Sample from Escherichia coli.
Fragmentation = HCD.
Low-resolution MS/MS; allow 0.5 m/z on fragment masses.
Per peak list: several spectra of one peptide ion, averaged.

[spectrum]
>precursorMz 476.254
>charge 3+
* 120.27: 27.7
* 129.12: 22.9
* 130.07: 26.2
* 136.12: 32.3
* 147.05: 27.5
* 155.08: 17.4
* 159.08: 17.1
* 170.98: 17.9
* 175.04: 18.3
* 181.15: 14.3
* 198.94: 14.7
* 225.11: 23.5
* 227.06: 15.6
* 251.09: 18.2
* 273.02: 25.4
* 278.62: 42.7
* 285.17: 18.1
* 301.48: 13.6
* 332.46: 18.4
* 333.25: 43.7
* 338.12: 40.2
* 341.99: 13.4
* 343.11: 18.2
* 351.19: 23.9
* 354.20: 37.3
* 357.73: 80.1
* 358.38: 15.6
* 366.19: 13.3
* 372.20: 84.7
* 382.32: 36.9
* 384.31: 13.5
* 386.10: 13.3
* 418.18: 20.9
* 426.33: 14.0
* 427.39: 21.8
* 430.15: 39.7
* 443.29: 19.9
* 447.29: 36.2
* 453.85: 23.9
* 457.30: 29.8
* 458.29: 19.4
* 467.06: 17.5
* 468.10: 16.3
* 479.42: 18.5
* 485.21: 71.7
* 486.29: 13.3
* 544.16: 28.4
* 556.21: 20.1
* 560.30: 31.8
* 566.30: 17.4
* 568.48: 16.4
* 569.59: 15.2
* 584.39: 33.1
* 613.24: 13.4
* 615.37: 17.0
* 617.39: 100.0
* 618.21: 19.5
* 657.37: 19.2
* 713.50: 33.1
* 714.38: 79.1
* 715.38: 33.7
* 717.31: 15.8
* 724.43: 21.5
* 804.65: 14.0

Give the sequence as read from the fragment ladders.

Precursor record: m/z 476.254 | charge 3+ | neutral mass 1425.740 Da.

Here is the y series, read from the C-terminus and starting from water plus a proton (19.018):
y1 147.05: +128.03 = K/Q
y2 333.25: +186.20 = W
y3 447.29: +114.04 = N
y4 560.30: +113.01 = L/I
y5 617.39: +57.09 = G
y6 714.38: +96.99 = P
MH+ - last y ion: 712.37 = a gap that this step does not resolve

For the b series, read from the N-terminus and start from a proton (1.007):
b 372.20: +371.19 = a gap that this step does not resolve
b 485.21: +113.01 = L/I
b 584.39: +99.18 = V
b 713.50: +129.11 = E

So far the sequence reads [371.19 Da]LVEPGLNW(K/Q), with masses in place of the unread parts. L = Leu or Ile.

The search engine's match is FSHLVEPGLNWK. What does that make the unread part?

FSH weighs 371.159, for the gap of 371.19.
Peptide mass: 1425.740 Da (calculated).

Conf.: confident
Ions assigned:
mz,ion
129.12,y1-H2O
147.05,y1
159.08,W immonium
333.25,y2
354.20,b3-H2O
372.20,b3
447.29,y3
457.30,a4
485.21,b4
486.29,b4 M+1
560.30,y4
566.30,b5-H2O
584.39,b5
617.39,y5
618.21,y5 M+1
713.50,b6
714.38,y6
715.38,y6 M+1